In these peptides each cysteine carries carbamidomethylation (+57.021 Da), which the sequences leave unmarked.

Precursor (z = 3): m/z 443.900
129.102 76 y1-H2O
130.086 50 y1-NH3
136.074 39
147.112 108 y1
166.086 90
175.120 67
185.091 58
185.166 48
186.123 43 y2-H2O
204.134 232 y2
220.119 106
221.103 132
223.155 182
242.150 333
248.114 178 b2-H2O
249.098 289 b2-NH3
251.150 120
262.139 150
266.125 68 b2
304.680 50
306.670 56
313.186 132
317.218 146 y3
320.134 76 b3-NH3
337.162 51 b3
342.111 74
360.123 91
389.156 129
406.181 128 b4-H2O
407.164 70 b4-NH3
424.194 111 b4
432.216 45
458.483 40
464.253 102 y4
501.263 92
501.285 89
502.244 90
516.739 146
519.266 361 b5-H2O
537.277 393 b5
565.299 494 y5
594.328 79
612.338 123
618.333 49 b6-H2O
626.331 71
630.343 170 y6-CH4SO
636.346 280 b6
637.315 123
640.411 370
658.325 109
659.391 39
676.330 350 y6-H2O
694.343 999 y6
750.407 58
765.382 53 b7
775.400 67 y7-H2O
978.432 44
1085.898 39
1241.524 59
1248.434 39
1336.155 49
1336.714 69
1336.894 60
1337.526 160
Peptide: QHASLVETM[Oxidation]LGK (prob. 0.99)
Calculated monoisotopic mass: 1328.6758 Da
Share of listed intensity explained: 56%
Cleavages seen: 10 of 11
Protein match: Uncharacterized protein (MGAL_10B075831, A0A8B6FBQ4)
Residues: 138-149
Order taken from the database: Q1-H2

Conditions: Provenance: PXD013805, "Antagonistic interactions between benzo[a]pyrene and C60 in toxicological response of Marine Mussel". Species sampled: Mytilus galloprovincialis. Sample details: material: digestive gland. The enzyme used for digestion was trypsin. The instrument used was LTQ Orbitrap Velos.